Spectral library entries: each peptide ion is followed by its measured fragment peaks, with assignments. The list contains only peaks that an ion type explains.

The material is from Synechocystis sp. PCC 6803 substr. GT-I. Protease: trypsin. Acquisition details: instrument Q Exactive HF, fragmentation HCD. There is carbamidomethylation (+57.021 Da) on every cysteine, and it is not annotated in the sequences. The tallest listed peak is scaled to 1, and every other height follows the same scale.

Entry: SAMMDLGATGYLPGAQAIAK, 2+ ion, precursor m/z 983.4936
218.150  0.09 [y2+]
242.149  0.08 [internal LGA]
290.117  0.23 [b3+]
378.115  0.16 [internal MMD]
425.214  0.12 [internal PGAQA]
518.174  0.11 [b5-H2O+]
536.185  0.11 [b5+]
538.299  0.16 [internal PGAQAI]
755.441  1.00 [y8+]
777.325  0.07 [b8+]
868.526  0.25 [y9+]
1031.590  0.11 [y10+]
1088.609  0.41 [y11+]
1189.659  0.33 [y12+]
1260.696  0.16 [y13+]
1317.717  0.47 [y14+]
1430.794  0.09 [y15+]
Estimated confidence: 0.99

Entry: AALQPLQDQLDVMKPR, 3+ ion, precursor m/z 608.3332
143.082  0.11 [b2+]
157.134  0.06 [internal AL-CO]
183.149  0.17 [internal PL-CO]
185.129  0.04 [internal AL]
211.144  0.20 [internal PL]
242.150  0.37 [internal LQ]
256.166  0.25 [b3+]
272.172  0.27 [y2+]
339.203  0.13 [internal LQP]
384.224  0.06 [b4+]
400.267  0.10 [y3+]
454.230  0.08 [internal PLQD]
531.307  0.11 [y4+]
551.290  0.05 [y9++]
582.289  0.04 [internal PLQDQ]
606.315  0.06 [y10-H2O++]
615.320  0.17 [y10++]
630.376  0.15 [y5+]
671.861  0.12 [y11++]
711.875  0.08 [y12-NH3++]
720.388  1.00 [y12++]
745.403  0.18 [y6+]
775.413  0.13 [y13-H2O++]
775.908  0.25 [y13-NH3++]
858.488  0.11 [y7+]
986.547  0.13 [y8+]
1101.573  0.22 [y9+]
1212.602  0.04 [y10-NH3+]
1229.631  0.14 [y10+]
Estimated confidence: 0.99

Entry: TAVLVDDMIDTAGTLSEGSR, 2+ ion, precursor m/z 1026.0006
145.097  0.10 [a2+]
173.092  0.40 [b2+]
185.164  0.08 [internal VL-CO]
213.160  0.12 [internal VL]
272.160  0.87 [b3+]
319.173  0.16 [y3+]
357.250  0.10 [a4+]
367.234  0.14 [b4-H2O+]
385.244  0.51 [b4+]
448.214  0.09 [y4+]
484.313  0.17 [b5+]
535.248  0.22 [y5+]
648.331  0.11 [y6+]
714.371  0.11 [b7+]
749.379  0.10 [y7+]
806.400  0.52 [y8+]
845.408  0.10 [b8+]
877.437  0.27 [y9+]
978.485  0.44 [y10+]
1075.504  0.08 [y11-H2O+]
1093.513  1.00 [y11+]
1206.596  0.51 [y12+]
1337.637  0.29 [y13+]
1452.665  0.31 [y14+]
1567.691  1.00 [y15+]
1666.761  0.49 [y16+]
1779.847  0.15 [y17+]
Estimated confidence: 0.99

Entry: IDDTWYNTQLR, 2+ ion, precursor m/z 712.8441
136.076  0.10 [imm. Y]
159.092  0.22 [imm. W]
175.119  0.22 [y1+]
201.124  0.37 [a2+]
217.082  0.15 [internal DT]
229.118  0.34 [b2+]
288.203  0.09 [y2+]
332.109  0.10 [internal DDT]
344.145  0.17 [b3+]
445.193  0.13 [b4+]
517.310  0.14 [y4+]
631.352  0.45 [y5+]
777.392  0.08 [y6-NH3+]
794.416  1.00 [y6+]
980.495  0.55 [y7+]
1081.544  0.19 [y8+]
1196.569  0.24 [y9+]
1311.594  0.21 [y10+]
Estimated confidence: 0.99

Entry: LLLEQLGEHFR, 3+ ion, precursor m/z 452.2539
101.071  0.15 [imm. Q]
102.055  0.07 [imm. E]
175.119  0.12 [y1+]
199.181  1.00 [a2+]
215.139  0.26 [internal LE-CO]
227.175  0.29 [b2+]
230.127  0.05 [y3++]
240.098  0.09 [internal EQ-H2O]
243.134  0.16 [internal LE]
258.108  0.07 [internal EQ]
300.155  0.05 [internal LGE]
322.187  0.11 [y2+]
353.183  0.04 [internal LEQ-H2O]
371.193  0.17 [internal LEQ]
379.700  0.06 [y6++]
434.725  0.16 [y7-H2O++]
435.217  0.28 [y7-NH3++]
443.729  0.06 [y7++]
459.246  0.14 [y3+]
499.247  0.21 [y8-H2O++]
508.253  0.15 [y8++]
564.793  0.19 [y9++]
588.289  0.08 [y4+]
621.337  0.06 [y10++]
645.311  0.65 [y5+]
758.395  0.41 [y6+]
869.429  0.08 [y7-NH3+]
886.454  0.32 [y7+]
1015.497  0.13 [y8+]
Estimated confidence: 0.99